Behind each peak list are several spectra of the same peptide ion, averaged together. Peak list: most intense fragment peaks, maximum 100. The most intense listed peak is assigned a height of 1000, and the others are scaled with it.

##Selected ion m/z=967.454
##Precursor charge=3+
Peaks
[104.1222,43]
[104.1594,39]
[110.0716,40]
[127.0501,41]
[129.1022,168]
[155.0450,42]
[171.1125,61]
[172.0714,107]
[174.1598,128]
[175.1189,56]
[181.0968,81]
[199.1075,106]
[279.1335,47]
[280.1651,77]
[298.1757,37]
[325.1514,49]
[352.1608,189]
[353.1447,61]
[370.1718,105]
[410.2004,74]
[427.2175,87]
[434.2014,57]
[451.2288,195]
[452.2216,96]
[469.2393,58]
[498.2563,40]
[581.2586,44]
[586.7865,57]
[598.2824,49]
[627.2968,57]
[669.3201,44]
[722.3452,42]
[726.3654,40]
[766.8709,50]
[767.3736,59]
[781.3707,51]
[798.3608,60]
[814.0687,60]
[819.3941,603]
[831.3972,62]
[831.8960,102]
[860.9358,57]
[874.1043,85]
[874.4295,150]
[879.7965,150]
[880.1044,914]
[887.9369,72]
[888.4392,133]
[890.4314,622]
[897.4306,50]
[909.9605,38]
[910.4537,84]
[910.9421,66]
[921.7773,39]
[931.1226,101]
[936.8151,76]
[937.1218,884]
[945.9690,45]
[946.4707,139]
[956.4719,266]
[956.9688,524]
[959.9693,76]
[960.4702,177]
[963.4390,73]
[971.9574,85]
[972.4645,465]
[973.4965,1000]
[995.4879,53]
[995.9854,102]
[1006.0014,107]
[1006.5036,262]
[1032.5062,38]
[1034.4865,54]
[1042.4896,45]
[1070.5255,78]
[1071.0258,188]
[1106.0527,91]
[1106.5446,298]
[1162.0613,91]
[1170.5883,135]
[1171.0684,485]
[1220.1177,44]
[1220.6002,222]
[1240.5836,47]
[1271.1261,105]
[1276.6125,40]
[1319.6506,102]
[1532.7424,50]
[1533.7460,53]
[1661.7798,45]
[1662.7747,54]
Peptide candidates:
1. GNPTVEAEVHLEGGFVGM[+43.9898]AAAPSGASTGSR, 0.99
Modifications: carboxylation on M18; From protein: Enolase (eno, P0A6P9); Organism: Escherichia coli; Stretches of unproven order: G1-N2, P3-T4, L11-E12, G13-M18, S23-S29
What each peak is: H immonium at 110.0716, b2-NH3 at 155.0450, b2 at 172.0714, y1 at 175.1189, int PTV-H2O at 280.1651, int PTV at 298.1757, b4-H2O at 352.1608, b4-NH3 at 353.1447, b4 at 370.1718, y9++ at 410.2004, int PTVE at 427.2175, b5-H2O at 451.2288, b5 at 469.2393, int PTVEA at 498.2563, b6-NH3 at 581.2586, b6 at 598.2824, int PTVEAE at 627.2968, b7 at 669.3201, y8 at 722.3452, b8 at 798.3608, y9 at 819.3941, y10 at 890.4314, b9 at 897.4306, a10 at 1006.5036, y12 at 1032.5062, b10 at 1034.4865, b12 at 1276.6125

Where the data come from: Sample origin: Escherichia coli. Frag. method: HCD.